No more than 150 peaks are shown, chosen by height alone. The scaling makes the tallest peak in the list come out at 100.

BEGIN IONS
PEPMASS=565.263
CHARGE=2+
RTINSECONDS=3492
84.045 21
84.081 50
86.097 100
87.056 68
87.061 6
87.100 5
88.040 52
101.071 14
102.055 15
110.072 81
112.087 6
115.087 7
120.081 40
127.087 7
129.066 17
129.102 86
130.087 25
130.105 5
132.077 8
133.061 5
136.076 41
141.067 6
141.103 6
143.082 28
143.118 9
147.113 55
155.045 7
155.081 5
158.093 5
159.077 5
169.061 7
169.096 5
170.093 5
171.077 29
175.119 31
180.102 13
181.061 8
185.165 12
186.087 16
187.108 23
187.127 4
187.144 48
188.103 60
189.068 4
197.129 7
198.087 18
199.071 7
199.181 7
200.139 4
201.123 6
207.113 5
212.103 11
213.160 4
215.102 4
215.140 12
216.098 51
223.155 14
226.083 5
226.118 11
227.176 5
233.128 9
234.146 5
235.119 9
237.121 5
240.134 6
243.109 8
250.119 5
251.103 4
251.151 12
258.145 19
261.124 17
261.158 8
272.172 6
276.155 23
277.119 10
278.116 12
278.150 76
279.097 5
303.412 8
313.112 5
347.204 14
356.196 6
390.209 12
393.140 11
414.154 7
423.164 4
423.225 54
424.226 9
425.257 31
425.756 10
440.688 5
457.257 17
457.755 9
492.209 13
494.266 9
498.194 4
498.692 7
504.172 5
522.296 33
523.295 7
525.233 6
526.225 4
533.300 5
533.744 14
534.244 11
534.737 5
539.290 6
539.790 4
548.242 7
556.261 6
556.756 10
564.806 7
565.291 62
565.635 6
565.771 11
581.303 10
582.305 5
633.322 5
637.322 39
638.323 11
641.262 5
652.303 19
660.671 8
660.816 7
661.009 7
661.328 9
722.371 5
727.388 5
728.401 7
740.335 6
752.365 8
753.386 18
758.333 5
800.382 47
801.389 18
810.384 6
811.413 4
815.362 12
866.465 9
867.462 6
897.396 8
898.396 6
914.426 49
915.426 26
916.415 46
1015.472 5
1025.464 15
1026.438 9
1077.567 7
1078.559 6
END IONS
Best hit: NTNYDVFEK, 99%
Mods: none
Chemical formula: C50H72N12O18
Monoisotopic mass: 1128.5088 Da
Matched intensity: 42%
Organism: Homo sapiens
Precursor neutral mass: 1128.511 Da
Stretches of unproven order: none
Peaks accounted for:
ion	m/z
y1-H2O	129.102
a1	87.056
a2	188.103
y1	147.113
y3	423.225
D immonium	88.040
b2	216.098
K-NH3 immonium	84.081
y7	914.426
y6	800.382
Y immonium	136.076
F immonium	120.081
y5	637.322
y4	522.296
y7 isotope	915.426
y1-NH3	130.087
y2	276.155
E-H2O immonium	84.045
y2-H2O	258.145
y6 isotope	801.389
b2-H2O	198.087
E immonium	102.055
internal NYDV	492.209
internal NYD	393.140
y5 isotope	638.323
y3 isotope	424.226
y7-NH3	897.396
y4 isotope	523.295
b2-NH3	199.071
y7-NH3 isotope	898.396
internal YDVF	525.233
precursor-H2O++	556.261
b3-NH3	313.112
y8	1015.472
y1-H2O isotope	130.105

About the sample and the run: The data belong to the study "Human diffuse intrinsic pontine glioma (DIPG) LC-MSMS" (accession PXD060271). In terms of species, the sample is from Homo sapiens. Sample conditions: material: cells; extract: anti-Flag immunoprecipitation. The enzyme used for digestion was trypsin. Spectra were recorded on Q Exactive HF using HCD fragmentation.